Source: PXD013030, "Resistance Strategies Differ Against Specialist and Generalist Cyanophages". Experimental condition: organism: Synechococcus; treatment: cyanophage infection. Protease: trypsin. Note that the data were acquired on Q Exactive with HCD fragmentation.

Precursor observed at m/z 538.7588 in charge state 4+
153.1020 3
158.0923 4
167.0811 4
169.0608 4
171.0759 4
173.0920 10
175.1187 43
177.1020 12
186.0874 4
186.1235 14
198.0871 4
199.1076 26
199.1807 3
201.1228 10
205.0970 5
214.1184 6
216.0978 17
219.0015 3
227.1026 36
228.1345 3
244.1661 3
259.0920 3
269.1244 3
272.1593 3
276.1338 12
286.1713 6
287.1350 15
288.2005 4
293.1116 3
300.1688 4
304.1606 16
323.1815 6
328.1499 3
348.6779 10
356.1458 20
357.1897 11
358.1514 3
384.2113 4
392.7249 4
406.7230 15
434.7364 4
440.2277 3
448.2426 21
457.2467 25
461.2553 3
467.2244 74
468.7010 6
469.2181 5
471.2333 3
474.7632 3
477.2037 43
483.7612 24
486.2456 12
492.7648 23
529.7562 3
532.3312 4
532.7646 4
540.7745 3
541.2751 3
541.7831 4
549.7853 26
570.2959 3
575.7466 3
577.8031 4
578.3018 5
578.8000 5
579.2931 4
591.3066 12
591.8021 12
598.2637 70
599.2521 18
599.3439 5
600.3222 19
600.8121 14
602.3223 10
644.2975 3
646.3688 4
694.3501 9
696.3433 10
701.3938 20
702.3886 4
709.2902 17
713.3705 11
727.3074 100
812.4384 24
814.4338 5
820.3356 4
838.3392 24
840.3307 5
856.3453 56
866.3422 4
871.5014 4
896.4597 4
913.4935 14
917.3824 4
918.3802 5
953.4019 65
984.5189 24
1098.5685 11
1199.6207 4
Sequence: KGHYLNVTANTPEEMYER
Reliability: 0.99
Close rivals: nothing close
Modified residues: none | Error: +0.3 ppm | Matched intensity: 79% | Bonds covered: 16 of 17 | Measured neutral mass: 2151.006 Da | Order not fixed by the main ion series: K1-G2
Annotated peaks:
175.1187	y1
304.1606	y2
467.2244	y3
598.2637	y4
727.3074	y5
856.3453	y6
953.4019	y7
477.2037	y7²⁺
186.1235	b2
323.1815	b3
486.2456	b4
300.1688	b5²⁺
713.3705	b6
357.1897	b6²⁺
812.4384	b7
406.7230	b7²⁺
913.4935	b8
457.2467	b8²⁺
984.5189	b9
492.7648	b9²⁺
1098.5685	b10
549.7853	b10²⁺
1199.6207	b11
158.0923	y1-NH3
287.1350	y2-NH3
709.2902	y5-H2O
838.3392	y6-H2O
575.7466	y9-H2O²⁺
469.2181	b4-NH3
696.3433	b6-NH3
348.6779	b6-NH3²⁺
896.4597	b8-NH3
448.2426	b8-H2O²⁺
483.7612	b9-H2O²⁺
541.2751	b10-NH3²⁺
591.3066	b11-H2O²⁺
591.8021	b11-NH3²⁺
173.0920	int. TA
186.0874	int. AN
198.0871	int. NT-H2O
199.1076	int. TP
201.1228	int. VT
214.1184	int. NV
216.0978	int. NT
227.1026	int. PE
228.1345	int. LN
259.0920	int. EE
272.1593	int. VTA
293.1116	int. YE
328.1499	int. TPE
356.1458	int. PEE
358.1514	int. GHY
471.2333	int. GHYL